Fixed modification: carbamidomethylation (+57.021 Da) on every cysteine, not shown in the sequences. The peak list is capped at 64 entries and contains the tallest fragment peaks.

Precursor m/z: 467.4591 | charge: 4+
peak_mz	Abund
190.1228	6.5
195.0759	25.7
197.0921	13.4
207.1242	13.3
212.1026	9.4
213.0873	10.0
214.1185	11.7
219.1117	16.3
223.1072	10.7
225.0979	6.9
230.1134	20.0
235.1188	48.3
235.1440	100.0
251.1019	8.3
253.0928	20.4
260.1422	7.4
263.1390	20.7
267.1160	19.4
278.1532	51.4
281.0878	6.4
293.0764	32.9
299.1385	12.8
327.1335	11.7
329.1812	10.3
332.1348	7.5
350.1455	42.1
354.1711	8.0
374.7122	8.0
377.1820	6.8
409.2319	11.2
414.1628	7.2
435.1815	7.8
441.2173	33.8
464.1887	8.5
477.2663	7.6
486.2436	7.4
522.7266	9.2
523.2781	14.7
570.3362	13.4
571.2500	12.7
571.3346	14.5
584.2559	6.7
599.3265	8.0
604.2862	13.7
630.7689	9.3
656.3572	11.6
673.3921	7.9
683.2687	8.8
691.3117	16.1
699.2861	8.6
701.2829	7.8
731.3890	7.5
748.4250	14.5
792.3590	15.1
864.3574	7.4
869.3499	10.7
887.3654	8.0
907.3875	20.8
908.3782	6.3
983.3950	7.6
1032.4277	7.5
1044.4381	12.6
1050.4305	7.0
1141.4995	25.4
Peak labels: a2+ (235.1440); y2-H2O+ (260.1422); b2+ (263.1390); y2+ (278.1532); internal PDH (350.1455); b3+ (377.1820); internal SYY (414.1628); y3+ (441.2173); internal NPDH (464.1887); y8++ (522.7266); y9++ (571.2500); internal PDHPH (584.2559); y4+ (604.2862); y5+ (691.3117); internal PDHPHD (699.2861); y6+ (792.3590); y7+ (907.3875); y8+ (1044.4381); y9+ (1141.4995)
Best match: YVNPDHPHDTSYYMK
Match confidence: near certain, 99%
Theoretical neutral mass: 1865.8043 Da
Matched intensity: 43%
Bond coverage: 10 of 14
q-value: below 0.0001
Protein: Mitochondrial phosphate transporter (LMXM_34_4430, E9B6X2)
Protein positions: 12-26
Observed mass: 1865.807 Da

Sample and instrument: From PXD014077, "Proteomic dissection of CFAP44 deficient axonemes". The sample was obtained from Leishmania mexicana MHOM/GT/2001/U1103. Cleavage enzyme: trypsin. Measured on Q Exactive (HCD).